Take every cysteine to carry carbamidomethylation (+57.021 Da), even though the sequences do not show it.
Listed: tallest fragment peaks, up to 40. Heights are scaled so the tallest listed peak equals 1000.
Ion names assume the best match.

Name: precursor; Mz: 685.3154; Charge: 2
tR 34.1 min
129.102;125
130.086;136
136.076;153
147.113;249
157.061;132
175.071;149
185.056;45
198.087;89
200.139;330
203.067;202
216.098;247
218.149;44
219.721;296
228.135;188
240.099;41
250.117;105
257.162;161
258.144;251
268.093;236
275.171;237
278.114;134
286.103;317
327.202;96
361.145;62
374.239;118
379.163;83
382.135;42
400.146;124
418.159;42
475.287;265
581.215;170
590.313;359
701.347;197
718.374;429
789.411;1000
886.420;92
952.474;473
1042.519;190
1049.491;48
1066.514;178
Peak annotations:
- 789.41: y7
- 952.47: y8
- 718.37: y6
- 590.31: y5
- 200.14: int(VQ-CO)
- 286.10: b3-H2O
- 475.29: y4
- 258.14: y2-NH3
- 147.11: y1
- 216.10: int(TN)
- 275.17: y2
- 203.07: b2
- 701.35: y6-NH3
- 228.14: int(VQ)
- 1066.51: y9
- 581.22: b5
- 257.16: y2-H2O
- 136.08: imm Y
- 175.07: a2
- 130.09: y1-NH3
- 278.11: int(NY)
- 129.10: y1-H2O
- 400.15: b4-H2O
- 374.24: y3
- 250.12: int(NY-CO)
- 198.09: int(TN-H2O)
- 379.16: int(TNY)
- 1049.49: y9-NH3
- 185.06: b2-H2O
- 418.16: b4
Peptide: DSTNYAQDTVQK, near certain
Molecular formula: C56H88N16O24
Mass error: +0.4 ppm
Explained intensity: 84%
Bond coverage: 10 of 11
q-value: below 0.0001
From protein: Protein Obscurin (Obsc, A8DYP0)
Residues: 837-848
Measured neutral mass: 1368.616 Da
Residues the ladder does not order: D1-S2

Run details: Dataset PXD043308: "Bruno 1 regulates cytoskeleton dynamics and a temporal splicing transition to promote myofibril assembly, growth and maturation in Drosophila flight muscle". The analysed material came from Drosophila melanogaster. Enzyme: trypsin. Instrument: Q Exactive HF (fragmentation by HCD).